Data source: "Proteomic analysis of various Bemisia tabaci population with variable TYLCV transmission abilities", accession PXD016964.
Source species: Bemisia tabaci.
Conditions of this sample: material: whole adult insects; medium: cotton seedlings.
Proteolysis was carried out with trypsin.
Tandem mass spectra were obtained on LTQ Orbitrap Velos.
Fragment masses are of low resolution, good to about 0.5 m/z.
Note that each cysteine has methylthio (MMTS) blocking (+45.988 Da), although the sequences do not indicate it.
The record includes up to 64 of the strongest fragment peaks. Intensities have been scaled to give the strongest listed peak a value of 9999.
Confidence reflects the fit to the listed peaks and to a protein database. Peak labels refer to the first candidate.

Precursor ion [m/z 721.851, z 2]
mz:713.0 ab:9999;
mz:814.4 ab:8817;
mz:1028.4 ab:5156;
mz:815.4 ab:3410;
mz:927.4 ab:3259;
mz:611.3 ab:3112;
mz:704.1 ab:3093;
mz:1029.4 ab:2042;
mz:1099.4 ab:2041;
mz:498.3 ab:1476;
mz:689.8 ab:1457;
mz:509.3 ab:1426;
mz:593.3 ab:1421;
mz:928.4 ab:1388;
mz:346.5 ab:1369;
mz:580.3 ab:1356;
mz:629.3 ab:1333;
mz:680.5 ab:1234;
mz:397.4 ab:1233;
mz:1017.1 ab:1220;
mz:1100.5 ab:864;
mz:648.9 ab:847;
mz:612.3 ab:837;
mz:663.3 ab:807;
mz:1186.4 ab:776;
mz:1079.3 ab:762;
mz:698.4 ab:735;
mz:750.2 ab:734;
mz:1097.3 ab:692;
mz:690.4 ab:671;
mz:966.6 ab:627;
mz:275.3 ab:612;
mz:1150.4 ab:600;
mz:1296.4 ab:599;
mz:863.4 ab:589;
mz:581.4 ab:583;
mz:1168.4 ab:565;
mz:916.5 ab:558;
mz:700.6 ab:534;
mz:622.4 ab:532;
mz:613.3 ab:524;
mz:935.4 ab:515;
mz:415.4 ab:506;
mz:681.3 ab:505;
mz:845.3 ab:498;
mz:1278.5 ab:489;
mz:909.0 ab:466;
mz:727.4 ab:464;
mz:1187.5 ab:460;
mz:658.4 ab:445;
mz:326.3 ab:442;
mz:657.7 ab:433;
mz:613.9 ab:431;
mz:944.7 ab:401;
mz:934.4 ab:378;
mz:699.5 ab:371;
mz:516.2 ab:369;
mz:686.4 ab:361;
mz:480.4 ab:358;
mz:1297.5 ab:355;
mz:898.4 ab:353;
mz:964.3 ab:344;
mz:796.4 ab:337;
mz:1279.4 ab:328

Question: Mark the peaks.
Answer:
mz,ion
275.3,y3+
498.3,b7-H2O+
509.3,y5+
516.2,b7+
580.3,y6+
581.4,y6+ 13C
611.3,b8-H2O+
612.3,b8-H2O+ 13C
622.4,y13++
629.3,b8+
648.9,y14-H2O++
686.4,y15++
698.4,b9-H2O+
699.5,b9-H2O+ 13C
713.0,parent-H2O++
727.4,y7+
796.4,y8-H2O+
814.4,y8+
815.4,y8+ 13C
845.3,b10-H2O+
863.4,b10+
916.5,b11-H2O+
927.4,y9+
928.4,y9+ 13C
934.4,b11+
1028.4,y10+
1029.4,y10+ 13C
1097.3,b12+
1099.4,y11+
1100.5,y11+ 13C
1150.4,b13-H2O+
1186.4,y12+
1187.5,y12+ 13C
1278.5,b15-H2O+
1279.4,b15-H2O+ 13C

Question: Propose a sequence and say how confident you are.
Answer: AGAGSATLSM(ox)AYAGAK (almost certain)

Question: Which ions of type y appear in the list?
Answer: y3, y5, y6, y7, y8, y9, y10, y11, y12, y13 and y15.

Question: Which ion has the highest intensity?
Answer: m/z 713.0 is assigned as parent-H2O++, that is, the whole peptide after loss of water.

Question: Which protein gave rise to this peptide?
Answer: Malate dehydrogenase (BEMITA_LOCUS7551, A0A7S5HG64), residues 246 to 261.

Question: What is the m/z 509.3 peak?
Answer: m/z 509.3 represents y5+, namely the last 5 residues (YAGAK), charge 1+.